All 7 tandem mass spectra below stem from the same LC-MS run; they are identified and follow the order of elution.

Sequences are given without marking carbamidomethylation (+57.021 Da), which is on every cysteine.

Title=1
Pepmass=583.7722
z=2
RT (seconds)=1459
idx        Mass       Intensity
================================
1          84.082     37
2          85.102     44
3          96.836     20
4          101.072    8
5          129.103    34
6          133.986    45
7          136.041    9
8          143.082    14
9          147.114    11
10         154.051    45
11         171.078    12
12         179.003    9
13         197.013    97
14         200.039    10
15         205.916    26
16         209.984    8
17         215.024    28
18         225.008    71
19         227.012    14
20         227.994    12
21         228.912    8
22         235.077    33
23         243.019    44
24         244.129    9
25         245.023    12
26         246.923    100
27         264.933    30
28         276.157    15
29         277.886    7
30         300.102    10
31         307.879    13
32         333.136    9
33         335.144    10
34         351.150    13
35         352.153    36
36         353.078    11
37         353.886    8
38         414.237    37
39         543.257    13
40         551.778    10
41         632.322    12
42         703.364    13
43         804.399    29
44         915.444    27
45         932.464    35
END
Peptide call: SM[+15.9949]QTALQDEK
Probability: 99%
Other candidates: -
Peak labels:
84.082 imm(K-NH3)
932.464 y8
129.103 y1-H2O
235.077 b2
804.399 y7
915.444 y8-NH3
276.157 y2
703.364 y6
171.078 b2-CH4SO
632.322 y5
147.114 y1
335.144 a3
551.778 parent-CH4SO²⁺
101.072 imm(Q)

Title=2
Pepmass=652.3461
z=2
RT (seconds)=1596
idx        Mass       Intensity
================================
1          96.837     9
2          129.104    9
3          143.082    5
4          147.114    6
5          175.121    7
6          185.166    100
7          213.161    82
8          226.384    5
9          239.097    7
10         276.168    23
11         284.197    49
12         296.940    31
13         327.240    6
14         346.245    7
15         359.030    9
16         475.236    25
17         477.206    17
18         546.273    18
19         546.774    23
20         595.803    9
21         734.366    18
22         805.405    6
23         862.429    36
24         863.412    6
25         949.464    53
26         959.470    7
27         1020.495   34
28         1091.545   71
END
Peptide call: IVAASGASDADKAK
Probability: 99%
Other candidates: -
Peak labels:
185.166 a2
213.161 b2
1091.545 y12
949.464 y10
284.197 b3
862.429 y9
1020.495 y11
475.236 y10²⁺
546.774 y12²⁺ isotope
546.273 y12²⁺
734.366 y7
595.803 y13²⁺
129.104 y1-H2O
346.245 y3
805.405 y8
147.114 y1
143.082 internal AA

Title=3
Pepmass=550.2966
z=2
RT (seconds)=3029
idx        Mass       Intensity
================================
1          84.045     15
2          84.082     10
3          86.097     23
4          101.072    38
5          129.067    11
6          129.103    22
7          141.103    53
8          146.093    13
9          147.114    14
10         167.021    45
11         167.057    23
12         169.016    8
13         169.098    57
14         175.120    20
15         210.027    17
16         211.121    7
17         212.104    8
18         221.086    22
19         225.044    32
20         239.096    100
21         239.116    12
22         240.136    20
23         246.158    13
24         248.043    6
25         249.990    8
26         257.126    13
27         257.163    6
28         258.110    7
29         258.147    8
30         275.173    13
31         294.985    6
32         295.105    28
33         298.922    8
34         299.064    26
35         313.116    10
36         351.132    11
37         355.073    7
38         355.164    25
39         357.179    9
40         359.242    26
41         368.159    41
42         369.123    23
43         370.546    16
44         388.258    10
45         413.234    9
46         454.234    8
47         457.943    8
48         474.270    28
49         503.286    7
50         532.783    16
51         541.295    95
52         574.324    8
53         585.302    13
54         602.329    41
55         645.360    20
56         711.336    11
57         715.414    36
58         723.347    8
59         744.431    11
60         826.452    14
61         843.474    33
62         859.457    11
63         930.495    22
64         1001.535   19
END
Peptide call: QQQLQDLAR
Probability: 99%
Other candidates: -
Peak labels:
541.295 parent-H2O²⁺
602.329 y5
368.159 b3-NH3
101.072 a1
715.414 y6
843.474 y7
474.270 y4
359.242 y3
86.097 imm(L/I)
175.120 y1
84.045 imm(Q-NH3)
826.452 y7-NH3
246.158 y2
257.126 b2
585.302 y5-NH3
239.116 b2-H2O
357.179 internal LQD
413.234 y7-H2O²⁺
723.347 b6-H2O
Likely co-fragmented peptide: PAADVAADIQK/2 at m/z 549.79, with y1 147.114, b2 169.098, b3 240.136, y2 275.173, b4 355.164, y3 388.258, b5 454.234, y4 503.286, y5 574.324, y6 645.360, b8 711.336, y7 744.431, y8 859.457, y9 930.495, y10 1001.535

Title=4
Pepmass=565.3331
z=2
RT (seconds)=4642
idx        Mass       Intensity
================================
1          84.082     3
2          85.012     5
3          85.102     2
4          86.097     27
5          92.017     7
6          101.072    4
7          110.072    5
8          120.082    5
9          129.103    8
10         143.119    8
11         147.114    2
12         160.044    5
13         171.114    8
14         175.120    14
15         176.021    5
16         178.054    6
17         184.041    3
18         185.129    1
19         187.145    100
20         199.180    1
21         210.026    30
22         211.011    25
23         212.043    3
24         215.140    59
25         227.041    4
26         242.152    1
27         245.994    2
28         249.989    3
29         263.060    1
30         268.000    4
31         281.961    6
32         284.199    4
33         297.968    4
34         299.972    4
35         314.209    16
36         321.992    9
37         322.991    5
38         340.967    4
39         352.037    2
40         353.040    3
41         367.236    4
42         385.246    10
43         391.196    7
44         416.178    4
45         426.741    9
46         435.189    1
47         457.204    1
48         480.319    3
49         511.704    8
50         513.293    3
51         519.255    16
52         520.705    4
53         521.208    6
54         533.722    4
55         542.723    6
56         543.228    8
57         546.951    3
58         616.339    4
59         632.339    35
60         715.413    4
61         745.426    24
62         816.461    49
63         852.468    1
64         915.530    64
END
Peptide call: TIVAIIQSER
Probability: 99%
Other candidates: -
Peak labels:
187.145 a2
915.530 y8
215.140 b2
816.461 y7
632.339 y5
86.097 imm(L/I)
745.426 y6
519.255 y4
314.209 b3
175.120 y1
385.246 b4
143.119 internal VA-CO
171.114 internal VA
391.196 y3
284.199 internal IVA
101.072 imm(Q)
367.236 b4-H2O
480.319 b5-H2O
185.129 internal AI
242.152 internal IQ

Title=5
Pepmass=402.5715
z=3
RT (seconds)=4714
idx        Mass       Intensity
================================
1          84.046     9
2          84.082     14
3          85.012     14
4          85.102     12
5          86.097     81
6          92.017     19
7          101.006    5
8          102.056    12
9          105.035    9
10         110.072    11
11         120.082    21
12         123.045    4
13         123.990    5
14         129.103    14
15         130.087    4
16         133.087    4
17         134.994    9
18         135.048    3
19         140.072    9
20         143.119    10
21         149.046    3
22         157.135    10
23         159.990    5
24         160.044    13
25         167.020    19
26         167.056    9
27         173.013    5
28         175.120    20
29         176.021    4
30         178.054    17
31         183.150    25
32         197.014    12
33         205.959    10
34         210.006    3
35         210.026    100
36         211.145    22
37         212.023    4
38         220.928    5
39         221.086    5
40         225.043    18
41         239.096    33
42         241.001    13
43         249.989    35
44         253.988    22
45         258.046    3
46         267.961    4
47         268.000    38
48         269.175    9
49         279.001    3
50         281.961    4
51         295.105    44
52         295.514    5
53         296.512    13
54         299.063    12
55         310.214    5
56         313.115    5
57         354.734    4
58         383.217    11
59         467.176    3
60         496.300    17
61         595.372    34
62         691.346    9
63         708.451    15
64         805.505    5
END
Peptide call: ETGLPLVIHAR
Probability: 99%
Other candidates: -
Peak labels:
86.097 imm(L/I)
595.372 y5
175.120 y1
496.300 y4
708.451 y6
102.056 a1
383.217 y3
110.072 imm(H)
84.046 imm(E-H2O)
805.505 y7
310.214 internal PLV
354.734 y6²⁺

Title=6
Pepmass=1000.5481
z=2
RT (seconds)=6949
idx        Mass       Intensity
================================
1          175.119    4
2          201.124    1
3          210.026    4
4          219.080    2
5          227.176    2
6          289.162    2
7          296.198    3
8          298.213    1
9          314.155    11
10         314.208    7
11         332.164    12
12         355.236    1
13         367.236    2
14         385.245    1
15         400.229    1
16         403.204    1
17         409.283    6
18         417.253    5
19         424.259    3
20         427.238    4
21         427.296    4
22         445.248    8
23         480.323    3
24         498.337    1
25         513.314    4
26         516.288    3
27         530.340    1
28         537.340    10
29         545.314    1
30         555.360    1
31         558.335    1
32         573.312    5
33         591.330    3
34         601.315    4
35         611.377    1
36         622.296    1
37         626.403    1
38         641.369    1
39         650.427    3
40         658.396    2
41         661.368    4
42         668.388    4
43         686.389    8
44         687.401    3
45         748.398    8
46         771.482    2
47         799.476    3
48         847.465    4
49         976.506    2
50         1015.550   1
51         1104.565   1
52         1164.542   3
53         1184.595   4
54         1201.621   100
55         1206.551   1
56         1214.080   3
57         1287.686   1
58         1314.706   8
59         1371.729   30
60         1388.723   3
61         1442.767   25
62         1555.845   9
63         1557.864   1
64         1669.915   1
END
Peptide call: MSLLLAGLPQEVSGTTINR
Probability: 99%
Other candidates: -
Peak labels:
1201.621 y11
1371.729 y13
1442.767 y14
332.164 b3
314.155 b3-H2O
1555.845 y15
686.389 b7
445.248 b4
1314.706 y12
748.398 y7
314.208 internal SLL
417.253 a4
847.465 y8
427.296 internal SLLL
661.368 y6
668.388 b7-H2O
427.238 b4-H2O
175.119 y1
1184.595 y11-NH3
601.315 y11²⁺
296.198 internal SLL-H2O
799.476 b8
289.162 y2
976.506 y9
227.176 internal LL
658.396 a7
219.080 b2
771.482 a8
201.124 internal SL
355.236 internal LLAG
558.335 b5
1104.565 y10
530.340 a5
298.213 internal LLA

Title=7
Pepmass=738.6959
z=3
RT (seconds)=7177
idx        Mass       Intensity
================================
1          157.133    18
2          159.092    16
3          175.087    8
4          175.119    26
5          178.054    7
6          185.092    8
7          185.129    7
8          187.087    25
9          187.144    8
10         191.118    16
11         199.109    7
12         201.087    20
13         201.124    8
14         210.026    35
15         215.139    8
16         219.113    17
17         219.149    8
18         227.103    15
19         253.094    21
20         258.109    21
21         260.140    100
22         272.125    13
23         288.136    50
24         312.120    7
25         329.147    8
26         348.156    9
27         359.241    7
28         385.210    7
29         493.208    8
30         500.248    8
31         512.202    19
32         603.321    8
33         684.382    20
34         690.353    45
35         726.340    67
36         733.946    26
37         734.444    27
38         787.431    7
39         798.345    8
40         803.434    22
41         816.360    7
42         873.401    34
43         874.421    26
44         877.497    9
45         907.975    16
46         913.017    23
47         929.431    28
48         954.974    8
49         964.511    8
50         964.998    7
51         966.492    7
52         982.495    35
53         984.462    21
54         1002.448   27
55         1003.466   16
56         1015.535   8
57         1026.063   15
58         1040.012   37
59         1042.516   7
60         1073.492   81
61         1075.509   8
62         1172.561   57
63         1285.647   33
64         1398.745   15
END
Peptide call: TWQEAEALLVAEFPEHESK
Probability: 99%
Other candidates: -
Peak labels:
260.140 a2
1073.492 y9
726.340 y6
1172.561 y10
288.136 b2
873.401 y7
1285.647 y11
929.431 b8
1002.448 y8
258.109 internal QE
201.087 internal EA
157.133 internal AL-CO
159.092 imm(W)
227.103 internal PE
1398.745 y12
272.125 internal AEA
348.156 internal AEF
954.974 y17-H2O²⁺
500.248 y4
493.208 y8-NH3²⁺
329.147 internal QEA
798.345 b7-H2O
816.360 b7
185.129 internal AL
1042.516 b9
385.210 internal AEAL
199.109 internal PE-CO

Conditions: Protease: trypsin. Data were collected on Q Exactive.